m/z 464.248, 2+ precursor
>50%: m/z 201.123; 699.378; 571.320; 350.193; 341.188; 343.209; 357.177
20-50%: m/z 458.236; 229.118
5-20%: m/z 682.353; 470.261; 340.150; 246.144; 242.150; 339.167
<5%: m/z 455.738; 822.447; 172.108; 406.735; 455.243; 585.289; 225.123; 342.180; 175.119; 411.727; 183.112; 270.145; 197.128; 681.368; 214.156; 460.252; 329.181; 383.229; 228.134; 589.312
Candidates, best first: {"DIQLDPAR": 0.98}
Chemical formula: C39H66N12O14; Matched intensity: 93%; Observed mass: 926.481 Da; Stretches of unproven order: P6-A7
Peak labels: y1 = 175.119 | a2 = 201.123 | int(IQ-CO) = 214.156 | b2 = 229.118 | int(IQ) = 242.150 | a3 = 329.181 | b3-H2O = 339.167 | b3-NH3 = 340.150 | y6-H2O^2+ = 341.188 | y3 = 343.209 | y6^2+ = 350.193 | b3 = 357.177 | y7^2+ = 406.735 | precursor-H2O^2+ = 455.243 | precursor-NH3^2+ = 455.738 | y4 = 458.236 | b4 = 470.261 | y5 = 571.320 | b5 = 585.289 | y6-H2O = 681.368 | y6 = 699.378

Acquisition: Sample conditions: run type: standard. The spectra were recorded with HCD fragmentation. The sample consists of synthetic peptides.